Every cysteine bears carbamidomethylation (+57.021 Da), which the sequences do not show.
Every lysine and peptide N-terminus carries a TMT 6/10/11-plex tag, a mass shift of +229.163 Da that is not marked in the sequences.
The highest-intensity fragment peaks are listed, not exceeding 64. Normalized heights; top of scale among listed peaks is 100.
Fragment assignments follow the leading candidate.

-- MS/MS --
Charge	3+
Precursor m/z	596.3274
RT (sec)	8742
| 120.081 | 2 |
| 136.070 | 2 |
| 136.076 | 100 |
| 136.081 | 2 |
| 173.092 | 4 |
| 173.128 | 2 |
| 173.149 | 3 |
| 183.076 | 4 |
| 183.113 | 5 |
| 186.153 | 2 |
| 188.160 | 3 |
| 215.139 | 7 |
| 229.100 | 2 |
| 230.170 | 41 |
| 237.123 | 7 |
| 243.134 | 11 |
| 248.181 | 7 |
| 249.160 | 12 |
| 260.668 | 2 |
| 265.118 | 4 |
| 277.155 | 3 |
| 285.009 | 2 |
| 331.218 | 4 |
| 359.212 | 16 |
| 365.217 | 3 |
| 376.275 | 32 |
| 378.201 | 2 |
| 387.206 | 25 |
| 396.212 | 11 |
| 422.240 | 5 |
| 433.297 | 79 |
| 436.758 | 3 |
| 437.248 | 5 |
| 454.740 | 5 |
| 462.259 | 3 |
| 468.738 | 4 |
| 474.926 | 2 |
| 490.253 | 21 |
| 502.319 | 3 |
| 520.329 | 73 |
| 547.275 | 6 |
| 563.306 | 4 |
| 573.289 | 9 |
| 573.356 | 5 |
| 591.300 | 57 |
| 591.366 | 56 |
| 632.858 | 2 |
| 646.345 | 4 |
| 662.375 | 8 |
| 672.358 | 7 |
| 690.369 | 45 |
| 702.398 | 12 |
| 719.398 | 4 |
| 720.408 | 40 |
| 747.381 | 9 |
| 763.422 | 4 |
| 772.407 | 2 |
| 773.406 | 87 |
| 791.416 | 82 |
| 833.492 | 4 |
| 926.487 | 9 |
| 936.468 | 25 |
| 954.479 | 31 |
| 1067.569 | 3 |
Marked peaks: y(1) 376.275 | y(2) 433.297 | y(3) 520.329 | y(3)^2+ 260.668 | y(4) 591.366 | y(5) 720.408 | y(6) 833.492 | b(1) 359.212 | b(2) 490.253 | b(3) 591.300 | b(4) 690.369 | b(5) 791.416 | b(6) 954.479 | b(7) 1067.569 | y(3)-H2O 502.319 | y(4)-H2O 573.356 | y(5)-H2O 702.398 | b(3)-H2O 573.289 | b(4)-H2O 672.358 | b(5)-H2O 773.406 | b(6)-H2O 936.468 | a(1) 331.218 | a(2) 462.259 | a(3) 563.306 | a(4) 662.375 | a(5) 763.422 | a(6) 926.487 | IE-CO internal 215.139 | TY-CO internal 237.123 | IE internal 243.134 | YI-CO internal 249.160 | TY internal 265.118 | YI internal 277.155 | TYI internal 378.201 | immonium Y 136.076 | cleaved tag 230.170
Top hit: EMTVTYIEASGK (very high)
Modified residues: only the fixed ones
Precursor mass error: +0.9 ppm
Explained intensity: 88%
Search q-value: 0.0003
From protein: Tartrate-resistant acid phosphatase type 5 (ACP5, P13686)
Taxon: Homo sapiens
Observed mass: 1785.960 Da
Order taken from the database: none

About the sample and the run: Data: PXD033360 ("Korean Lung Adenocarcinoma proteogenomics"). Species of origin: Homo sapiens. The sample: material: lung tissue; clinical group: never-smoker lung adenocarcinoma without EGFR or ALK alteration; extract: tryptic peptides, high-pH reversed-phase fraction, global proteome; fraction: 14. Digestion was done with trypsin. How were the spectra acquired? On Q Exactive, using HCD.